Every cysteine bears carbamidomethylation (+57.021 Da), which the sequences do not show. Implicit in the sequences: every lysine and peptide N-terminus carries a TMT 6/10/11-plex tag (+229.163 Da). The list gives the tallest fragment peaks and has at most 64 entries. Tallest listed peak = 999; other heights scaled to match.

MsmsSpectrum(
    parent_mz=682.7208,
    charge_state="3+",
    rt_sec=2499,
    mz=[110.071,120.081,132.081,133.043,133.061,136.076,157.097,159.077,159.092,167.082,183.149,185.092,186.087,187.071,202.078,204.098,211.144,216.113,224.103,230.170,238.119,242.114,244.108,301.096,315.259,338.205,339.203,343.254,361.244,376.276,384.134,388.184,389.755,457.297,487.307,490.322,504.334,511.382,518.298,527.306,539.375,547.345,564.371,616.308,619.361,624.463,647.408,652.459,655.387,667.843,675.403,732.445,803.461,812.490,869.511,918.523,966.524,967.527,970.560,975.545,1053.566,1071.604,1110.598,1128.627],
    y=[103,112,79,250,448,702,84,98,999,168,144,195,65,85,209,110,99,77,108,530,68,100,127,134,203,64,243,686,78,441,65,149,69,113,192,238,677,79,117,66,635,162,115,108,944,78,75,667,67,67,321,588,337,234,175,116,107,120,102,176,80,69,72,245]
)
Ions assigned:
y1 +K	376.276
y2 +Q	504.334
y3 +D	619.361
y4 +L	732.445
y5 +W	918.523
y6 +G	975.545
b1 +I	343.254
b3 +PV	539.375
b4 +I	652.459
b5 +C	812.490
b6 +G	869.511
b7 +T	970.560
b8 +T	1071.604
b9 +G	1128.627
y2-NH3	487.307
a1	315.259
a3	511.382
a4	624.463
internal GT	159.077
internal GW-CO	216.113
internal GW	244.108
imm C(cam)	133.043
imm W	159.092
tag ion	230.170
Ranked matches:
  IPVICGTTGWLDQK - 99%
Elemental formula: C87[13C]8H154N20[15N]2O25S
Calculated monoisotopic mass: 2045.1385 Da
Matched intensity: 59%
Observed mass: 2045.141 Da
Order taken from the database: P2-V3

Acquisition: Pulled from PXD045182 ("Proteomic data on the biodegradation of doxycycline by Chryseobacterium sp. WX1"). This sample is of Chryseobacterium sp. P567 origin. Recorded for this sample: strain: WX1; material: cells; time: 24 h; medium: doxycycline degradation medium. Digestion protease: trypsin. For these measurements the instrument was Orbitrap Exploris 480 and fragmentation was done by HCD.